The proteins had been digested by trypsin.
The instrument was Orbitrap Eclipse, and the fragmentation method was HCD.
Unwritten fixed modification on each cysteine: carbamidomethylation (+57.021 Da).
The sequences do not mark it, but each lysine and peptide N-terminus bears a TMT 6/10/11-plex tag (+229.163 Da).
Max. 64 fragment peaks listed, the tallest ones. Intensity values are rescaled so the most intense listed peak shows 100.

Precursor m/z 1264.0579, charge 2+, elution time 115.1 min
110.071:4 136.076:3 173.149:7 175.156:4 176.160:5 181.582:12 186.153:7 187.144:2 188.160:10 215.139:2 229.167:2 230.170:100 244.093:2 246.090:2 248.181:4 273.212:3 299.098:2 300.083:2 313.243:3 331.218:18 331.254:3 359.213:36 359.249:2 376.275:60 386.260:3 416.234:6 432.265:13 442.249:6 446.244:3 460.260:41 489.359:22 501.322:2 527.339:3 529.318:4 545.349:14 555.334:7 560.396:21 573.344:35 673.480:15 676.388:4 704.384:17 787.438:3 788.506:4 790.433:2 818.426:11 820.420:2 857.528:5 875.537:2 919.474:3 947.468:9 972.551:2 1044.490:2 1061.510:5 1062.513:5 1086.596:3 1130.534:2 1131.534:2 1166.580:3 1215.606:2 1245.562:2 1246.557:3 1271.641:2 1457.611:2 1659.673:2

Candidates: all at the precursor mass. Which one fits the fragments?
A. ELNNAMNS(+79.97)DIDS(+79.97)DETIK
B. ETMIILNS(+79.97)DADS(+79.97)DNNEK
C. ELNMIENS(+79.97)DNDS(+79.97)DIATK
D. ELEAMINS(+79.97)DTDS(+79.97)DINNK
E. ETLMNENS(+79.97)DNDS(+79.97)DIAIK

E fits best. For the b and y ions, the match counts are 3 for A, 4 for B, 2 for C, 2 for D and 12 for E.

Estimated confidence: secure
Annotated peaks: tag ion = 230.170, y1 = 376.275, b2 = 460.260, b1 = 359.213, b3 = 573.344, y2 = 489.359, y3 = 560.396, a1 = 331.218, b4 = 704.384, y4 = 673.480, a3 = 545.349, a2 = 432.265, b5 = 818.426, b6 = 947.468, b3-H2O = 555.334, b2-H2O = 442.249, b7 13C = 1062.513, b7 = 1061.510, y6-H3PO4 = 857.528, a4 = 676.388, y5 = 788.506, a6 = 919.474, y8-H3PO4 = 1086.596, b9-H3PO4 13C = 1246.557, internal-NE = 244.093, b9-H3PO4 = 1245.562, internal-TL-CO = 187.144, a5 = 790.433, y1-NH3 = 359.249, internal-TL = 215.139, b8-H3PO4 13C = 1131.534, b7-NH3 = 1044.490, y7-H3PO4 = 972.551, b8-H3PO4 = 1130.534, internal-MN = 246.090